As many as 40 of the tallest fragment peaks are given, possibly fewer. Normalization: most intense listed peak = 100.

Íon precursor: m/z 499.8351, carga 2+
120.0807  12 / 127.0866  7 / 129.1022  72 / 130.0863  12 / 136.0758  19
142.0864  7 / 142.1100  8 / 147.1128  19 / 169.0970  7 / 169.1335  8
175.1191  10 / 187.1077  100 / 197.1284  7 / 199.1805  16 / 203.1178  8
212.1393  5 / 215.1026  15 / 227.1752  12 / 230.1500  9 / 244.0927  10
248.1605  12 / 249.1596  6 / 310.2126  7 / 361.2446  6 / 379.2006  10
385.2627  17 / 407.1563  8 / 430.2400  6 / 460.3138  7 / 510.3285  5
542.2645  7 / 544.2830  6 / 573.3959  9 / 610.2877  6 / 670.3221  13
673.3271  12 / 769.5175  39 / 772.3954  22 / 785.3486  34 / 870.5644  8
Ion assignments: y1 +K at 147.1128 | y3 +TL at 361.2446 | y4 +V at 460.3138 | y5 +I at 573.3959 | y7 +PV at 769.5175 | y7++ at 385.2627 | y8 +T at 870.5644 | b2 +KT at 230.1500 | y1-H2O at 129.1022 | y1-NH3 at 130.0863 | b2-H2O at 212.1393 | PVI internal at 310.2126 | PVIVT internal at 510.3285
Candidates, best first: {"KTPVIVTLK": "confident, 98%"}
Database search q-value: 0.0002
From protein: Hypoxia up-regulated protein 1 (HYOU1, Q9Y4L1)
Position in protein: 67-75
Order not fixed by the main ion series: P3-V4, T7-L8

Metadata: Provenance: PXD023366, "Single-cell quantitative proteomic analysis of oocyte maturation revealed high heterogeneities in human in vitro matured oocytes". The sample was prepared from Homo sapiens. Sample conditions: material: oocyte (single cell); time: metaphase II; treatment: in vitro maturation. Protease: trypsin. Fragmentation: HCD; instrument: Q Exactive HF.